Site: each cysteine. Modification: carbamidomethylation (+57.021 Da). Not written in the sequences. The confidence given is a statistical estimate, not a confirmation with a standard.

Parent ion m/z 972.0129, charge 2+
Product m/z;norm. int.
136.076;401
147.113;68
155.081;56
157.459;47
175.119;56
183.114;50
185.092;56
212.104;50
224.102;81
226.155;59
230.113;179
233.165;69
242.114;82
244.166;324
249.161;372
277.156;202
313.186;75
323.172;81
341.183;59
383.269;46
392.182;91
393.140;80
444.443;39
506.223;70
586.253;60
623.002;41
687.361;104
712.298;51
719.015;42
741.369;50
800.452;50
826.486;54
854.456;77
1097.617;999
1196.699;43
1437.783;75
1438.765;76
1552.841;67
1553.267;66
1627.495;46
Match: IYDNPGSVPSLLSENLPK (0.99)
Formula: C87H139N21O29
Calculated monoisotopic mass: 1942.0048 Da
Precursor error: +3.3 ppm
Matched intensity: 74%
Cleavages seen: 9 of 17
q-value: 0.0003
Protein: DUF221 domain-containing protein (SMACR_00750, A0A8S8ZVC6)
Neutral mass: 1942.011 Da
Annotation: 136.076 is Y immonium | 147.113 is y1 | 155.081 is internal-PG | 185.092 is internal-PS | 212.104 is internal-NP | 224.102 is internal-PGS-H2O | 226.155 is y2-H2O | 242.114 is internal-PGS | 244.166 is y2 | 249.161 is a2 | 277.156 is b2 | 341.183 is internal-PGSV | 392.182 is b3 | 393.140 is internal-YDN | 506.223 is b4 | 586.253 is b5-NH3 | 687.361 is y6 | 800.452 is y7 | 1097.617 is y10 | 1196.699 is y11 | 1437.783 is y14

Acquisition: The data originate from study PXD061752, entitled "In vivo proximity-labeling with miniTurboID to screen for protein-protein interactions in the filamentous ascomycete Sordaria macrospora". Species of origin: Sordaria macrospora. Experimental condition: material: mycelium, biotin affinity-enriched proteins; medium: Biomalt maize medium. The digesting enzyme was trypsin. Instrument used: Q Exactive HF. Fragment m/z values are singly charged equivalents where a charge could be assigned, and as recorded otherwise.